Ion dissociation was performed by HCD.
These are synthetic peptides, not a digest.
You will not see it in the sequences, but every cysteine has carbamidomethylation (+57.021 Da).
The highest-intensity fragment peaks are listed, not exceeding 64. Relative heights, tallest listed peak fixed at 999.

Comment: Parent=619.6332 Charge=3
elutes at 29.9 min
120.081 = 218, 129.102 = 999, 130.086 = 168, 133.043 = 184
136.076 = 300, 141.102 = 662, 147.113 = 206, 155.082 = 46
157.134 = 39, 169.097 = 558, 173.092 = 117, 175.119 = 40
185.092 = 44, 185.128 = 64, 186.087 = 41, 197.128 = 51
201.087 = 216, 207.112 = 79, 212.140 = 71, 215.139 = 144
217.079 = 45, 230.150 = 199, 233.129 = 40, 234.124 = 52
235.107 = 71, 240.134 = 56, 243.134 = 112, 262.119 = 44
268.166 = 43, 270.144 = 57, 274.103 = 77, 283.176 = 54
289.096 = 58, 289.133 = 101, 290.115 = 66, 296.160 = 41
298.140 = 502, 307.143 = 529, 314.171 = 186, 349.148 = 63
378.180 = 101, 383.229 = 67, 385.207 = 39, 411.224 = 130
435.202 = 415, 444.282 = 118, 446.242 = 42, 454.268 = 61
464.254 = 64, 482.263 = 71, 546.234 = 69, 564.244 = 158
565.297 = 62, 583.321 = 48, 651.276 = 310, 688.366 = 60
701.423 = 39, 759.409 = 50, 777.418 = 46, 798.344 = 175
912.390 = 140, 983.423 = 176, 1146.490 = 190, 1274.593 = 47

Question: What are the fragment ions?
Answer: Imm-F = 120.08, y1-H2O = 129.10, y1-NH3 = 130.09, Imm-C(cam) = 133.04, Imm-Y = 136.08, a2 = 141.10, y1 = 147.11, AT-H2O internal = 155.08, LA-CO internal = 157.13, b2 = 169.10, AT internal = 173.09, LA internal = 185.13, AN internal = 186.09, AE internal = 201.09, YA-CO internal = 207.11, TK-H2O internal = 212.14, EL-CO internal = 215.14, TK internal = 230.15, NF-CO internal = 234.12, YA internal = 235.11, EL internal = 243.13, NF internal = 262.12, a3 = 270.14, SEG internal = 274.10, GAC internal = 289.10, y2-H2O = 289.13, y2-NH3 = 290.12, AEL-H2O internal = 296.16, b3 = 298.14, y2 = 307.14, AEL internal = 314.17, YAN internal = 349.15, y3 = 378.18, a4 = 383.23, AELA internal = 385.21, b4 = 411.22, y4 = 435.20, a5 = 454.27, b5-H2O = 464.25, b5 = 482.26, y5-H2O = 546.23, y5 = 564.24, b6-H2O = 565.30, y6 = 651.28, y7 = 798.34, y8 = 912.39, y9 = 983.42, y10 = 1146.49, y11 = 1274.59

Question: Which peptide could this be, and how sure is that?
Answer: PAELATKYANFSEGACK
Probability: 99%

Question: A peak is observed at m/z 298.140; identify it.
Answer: It is b3 at m/z 298.140: the first 3 residues (PAE), charge 1+.

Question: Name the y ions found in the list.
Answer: y1, y2, y3, y4, y5, y6, y7, y8, y9, y10 and y11.